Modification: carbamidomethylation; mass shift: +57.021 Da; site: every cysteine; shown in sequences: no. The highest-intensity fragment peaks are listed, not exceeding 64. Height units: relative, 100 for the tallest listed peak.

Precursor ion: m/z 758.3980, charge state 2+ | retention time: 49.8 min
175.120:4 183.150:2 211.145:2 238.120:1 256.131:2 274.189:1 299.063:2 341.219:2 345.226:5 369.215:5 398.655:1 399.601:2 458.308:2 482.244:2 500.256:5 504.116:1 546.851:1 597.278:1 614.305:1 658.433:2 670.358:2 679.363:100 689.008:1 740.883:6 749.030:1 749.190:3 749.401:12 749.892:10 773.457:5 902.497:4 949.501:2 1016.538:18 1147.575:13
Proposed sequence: GTPLMNEDSILAVR (99%)
Modifications: none
Calculated mass: 1514.7763 Da
Precursor error: +3.4 ppm
Intensity explained: 91%
Cleavages seen: 11 of 13
From protein: Interferon alpha-6 (IFNA6, P05013)
Residues: 131-144
Taxon: Homo sapiens
Measured neutral mass: 1514.781 Da
Residues whose order the peaks leave open: G1-T2, S9-I10
Peaks accounted for: y1 = 175.120, y2 = 274.189, y3 = 345.226, y4 = 458.308, y6 = 658.433, y7 = 773.457, y8 = 902.497, y9 = 1016.538, y10 = 1147.575, y12²⁺ = 679.363, b3 = 256.131, b4 = 369.215, b5 = 500.256, b6 = 614.305, y12-H2O²⁺ = 670.358, b3-H2O = 238.120, b5-H2O = 482.244, b6-NH3 = 597.278, a4 = 341.219, precursor-H2O²⁺ = 749.401, precursor-NH3²⁺ = 749.892, int. PL-CO = 183.150, int. PL = 211.145

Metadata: Organism of origin: Homo sapiens. The method of fragmentation was HCD.